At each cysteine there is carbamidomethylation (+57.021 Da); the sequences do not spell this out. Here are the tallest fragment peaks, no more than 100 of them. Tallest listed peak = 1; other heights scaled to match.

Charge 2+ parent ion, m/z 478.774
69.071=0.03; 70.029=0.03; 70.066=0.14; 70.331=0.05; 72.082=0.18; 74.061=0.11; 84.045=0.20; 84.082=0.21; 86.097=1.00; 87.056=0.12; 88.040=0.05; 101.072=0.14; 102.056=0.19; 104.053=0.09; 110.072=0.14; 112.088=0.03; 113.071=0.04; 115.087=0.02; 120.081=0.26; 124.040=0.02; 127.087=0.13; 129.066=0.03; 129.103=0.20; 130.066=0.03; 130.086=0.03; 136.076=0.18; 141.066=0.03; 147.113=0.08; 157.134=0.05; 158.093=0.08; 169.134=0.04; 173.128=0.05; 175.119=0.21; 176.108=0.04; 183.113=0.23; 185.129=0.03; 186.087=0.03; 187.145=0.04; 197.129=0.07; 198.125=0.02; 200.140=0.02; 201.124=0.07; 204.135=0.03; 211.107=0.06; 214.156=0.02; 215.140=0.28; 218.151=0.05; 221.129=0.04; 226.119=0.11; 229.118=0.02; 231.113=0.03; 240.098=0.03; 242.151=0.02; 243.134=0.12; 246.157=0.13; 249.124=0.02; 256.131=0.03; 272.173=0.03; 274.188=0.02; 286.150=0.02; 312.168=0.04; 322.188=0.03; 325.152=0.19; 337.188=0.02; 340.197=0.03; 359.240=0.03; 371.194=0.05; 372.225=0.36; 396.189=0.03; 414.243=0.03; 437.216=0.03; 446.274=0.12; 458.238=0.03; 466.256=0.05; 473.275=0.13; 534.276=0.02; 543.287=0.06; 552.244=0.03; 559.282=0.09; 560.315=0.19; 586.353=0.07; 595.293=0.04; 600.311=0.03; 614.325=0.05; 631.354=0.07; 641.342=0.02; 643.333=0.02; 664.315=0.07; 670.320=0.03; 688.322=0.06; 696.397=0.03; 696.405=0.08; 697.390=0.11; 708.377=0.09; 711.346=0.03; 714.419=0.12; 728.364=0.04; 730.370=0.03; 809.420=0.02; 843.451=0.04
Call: LEQITPQK
Probability: 0.99
Share of listed intensity explained: 43%; Cleavages seen: 6 of 7; Source protein: Uncharacterized protein (HWQ14_14500, A0A7H8UG22); Measured neutral mass: 955.533 Da; Order not fixed by the main ion series: P6-Q7
Ions assigned: 86.097 Imm-L/I; 372.225 y3; 215.140 a2; 84.082 Imm-K-NH3; 84.045 Imm-E-H2O; 129.103 y1-H2O; 102.056 Imm-E; 70.066 Imm-P; 101.072 Imm-Q; 473.275 y4; 243.134 b2; 714.419 y6; 697.390 y6-NH3; 74.061 Imm-T; 696.405 y6-H2O; 147.113 y1; 586.353 y5; 371.194 b3; 843.451 y7; 130.086 y1-NH3

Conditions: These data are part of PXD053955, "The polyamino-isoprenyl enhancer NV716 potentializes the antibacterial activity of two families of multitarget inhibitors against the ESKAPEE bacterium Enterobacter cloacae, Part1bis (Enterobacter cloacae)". This sample is of Enterobacter cloacae origin. Sample details: strain: ATCC 23355; material: cell lysate; extract: streptavidin enrichment of click-labelled proteins. Proteins were cut into peptides with trypsin. Run on Q Exactive Plus. Charge deconvolution was applied to those fragments whose charge was readable.